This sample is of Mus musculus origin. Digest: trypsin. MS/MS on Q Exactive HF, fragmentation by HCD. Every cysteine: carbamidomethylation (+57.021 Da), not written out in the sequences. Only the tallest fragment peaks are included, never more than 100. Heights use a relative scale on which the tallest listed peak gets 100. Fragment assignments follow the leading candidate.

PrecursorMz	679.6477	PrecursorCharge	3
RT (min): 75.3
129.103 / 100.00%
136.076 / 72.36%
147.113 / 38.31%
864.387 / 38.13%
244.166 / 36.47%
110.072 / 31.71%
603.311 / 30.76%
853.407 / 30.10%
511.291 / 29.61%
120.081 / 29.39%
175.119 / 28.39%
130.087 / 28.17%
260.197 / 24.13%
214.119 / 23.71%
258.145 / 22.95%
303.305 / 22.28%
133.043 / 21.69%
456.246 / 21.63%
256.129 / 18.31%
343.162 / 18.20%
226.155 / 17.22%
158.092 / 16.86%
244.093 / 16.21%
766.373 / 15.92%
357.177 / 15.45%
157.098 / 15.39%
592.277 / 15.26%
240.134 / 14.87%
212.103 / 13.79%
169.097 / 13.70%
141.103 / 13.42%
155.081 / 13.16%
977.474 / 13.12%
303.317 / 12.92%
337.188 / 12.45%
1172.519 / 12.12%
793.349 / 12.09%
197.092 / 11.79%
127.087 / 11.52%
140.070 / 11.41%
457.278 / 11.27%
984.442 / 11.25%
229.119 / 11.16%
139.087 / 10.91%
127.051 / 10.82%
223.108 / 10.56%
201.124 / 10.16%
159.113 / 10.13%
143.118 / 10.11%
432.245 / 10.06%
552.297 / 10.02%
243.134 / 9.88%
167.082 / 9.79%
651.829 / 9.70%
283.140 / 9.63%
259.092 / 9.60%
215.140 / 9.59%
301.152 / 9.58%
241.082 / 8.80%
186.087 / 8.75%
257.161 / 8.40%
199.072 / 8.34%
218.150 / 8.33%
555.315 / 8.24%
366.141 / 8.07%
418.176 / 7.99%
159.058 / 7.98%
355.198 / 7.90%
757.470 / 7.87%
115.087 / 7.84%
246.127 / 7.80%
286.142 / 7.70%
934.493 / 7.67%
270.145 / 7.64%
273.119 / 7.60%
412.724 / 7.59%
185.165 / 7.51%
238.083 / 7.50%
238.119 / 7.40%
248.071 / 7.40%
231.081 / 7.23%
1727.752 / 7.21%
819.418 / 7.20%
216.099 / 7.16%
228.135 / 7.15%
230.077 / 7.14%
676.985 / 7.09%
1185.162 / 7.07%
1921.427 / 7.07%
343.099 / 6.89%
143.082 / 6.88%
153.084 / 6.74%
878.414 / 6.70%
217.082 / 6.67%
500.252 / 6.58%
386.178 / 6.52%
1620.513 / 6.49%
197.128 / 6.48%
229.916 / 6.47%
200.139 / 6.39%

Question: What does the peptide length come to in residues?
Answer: Number of residues: 18.

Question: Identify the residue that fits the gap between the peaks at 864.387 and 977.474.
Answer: Subtraction gives 113.087, which matches the residue mass of leucine or isoleucine (L/I) (113.084).

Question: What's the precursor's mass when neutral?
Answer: The calculation (m/z − 1.00728) × 3 returns 2035.921 Da.

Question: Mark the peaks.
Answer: 147.11 (y1), 260.20 (y2), 432.25 (y4), 592.28 (y5), 793.35 (y7), 864.39 (y8), 977.47 (y9), 214.12 (b2), 343.16 (b3), 456.25 (b4), 555.32 (b5), 129.10 (y1-H2O), 130.09 (y1-NH3), 197.09 (b2-NH3), 133.04 (imm. C(cam))

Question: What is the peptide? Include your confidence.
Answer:
1. VNELVEESCIANSCGDLK (confidence 0.99)
Probably co-isolated: KEPGVPASVSTMSYGELER/3 at m/z 679.67, with 175.12 (y1), 258.15 (b2), 355.20 (b3), 511.29 (b5), 603.31 (y5), 766.37 (y6), 853.41 (y7), 984.44 (y8), 1172.52 (y10)